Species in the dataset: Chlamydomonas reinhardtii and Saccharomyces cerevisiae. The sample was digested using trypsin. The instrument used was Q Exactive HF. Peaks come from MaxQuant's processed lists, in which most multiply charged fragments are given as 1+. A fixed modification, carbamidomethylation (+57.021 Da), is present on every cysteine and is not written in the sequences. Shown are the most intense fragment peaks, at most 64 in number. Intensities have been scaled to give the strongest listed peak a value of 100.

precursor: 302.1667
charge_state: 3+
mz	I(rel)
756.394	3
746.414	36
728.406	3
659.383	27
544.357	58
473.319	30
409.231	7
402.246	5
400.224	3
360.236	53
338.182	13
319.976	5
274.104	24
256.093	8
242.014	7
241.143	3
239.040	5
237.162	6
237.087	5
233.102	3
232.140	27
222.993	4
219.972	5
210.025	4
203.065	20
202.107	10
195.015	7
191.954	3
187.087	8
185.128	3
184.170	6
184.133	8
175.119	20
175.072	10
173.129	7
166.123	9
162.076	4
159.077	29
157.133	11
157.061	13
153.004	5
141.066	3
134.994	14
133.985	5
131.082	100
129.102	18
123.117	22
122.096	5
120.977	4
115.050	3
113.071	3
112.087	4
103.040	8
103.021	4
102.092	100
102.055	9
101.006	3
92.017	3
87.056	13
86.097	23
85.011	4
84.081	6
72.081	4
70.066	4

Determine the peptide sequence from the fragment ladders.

The neutral mass of the precursor (m/z 302.1667, 3+) is 903.478 Da.

y ladder as read from the C-terminus, with water plus a proton (19.018) as the base:
y1 175.119: +156.101 = R
y2 232.140: +57.021 = G
y3 360.236: +128.096 = K
y4 473.319: +113.083 = L/I
y5 544.357: +71.038 = A
y6 659.383: +115.026 = D
y7 746.414: +87.031 = S
MH+ exceeds the last y ion by 158.07, corresponding to a gap (could be A + S, or G + T, in either order)

From these steps alone: {158.07}SDALKGR. Mass does not tell L from I, so L stands for either.

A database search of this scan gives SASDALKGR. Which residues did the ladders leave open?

SA accounts for the 158.07 gap (calc. 158.069).
The peptide's calculated mass is 903.477 Da.

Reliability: high, 99%
Peak identities:
- a2, 131.082
- y5, 544.357
- y3, 360.236
- y7, 746.414
- y4, 473.319
- b2, 159.077
- y2, 232.140
- y6, 659.383
- ASD internal, 274.104
- imm L/I, 86.097
- y1, 175.119
- SD internal, 203.065
- AL-28 internal, 157.133
- SD-28 internal, 175.072
- ASD-18 internal, 256.093
- y8^2, 409.231
- y4^2, 237.162
- imm K-17, 84.081
- imm R-17, 112.087
- y8-18^2, 400.224
- AL internal, 185.128
- y7-18, 728.406
- b2-18, 141.066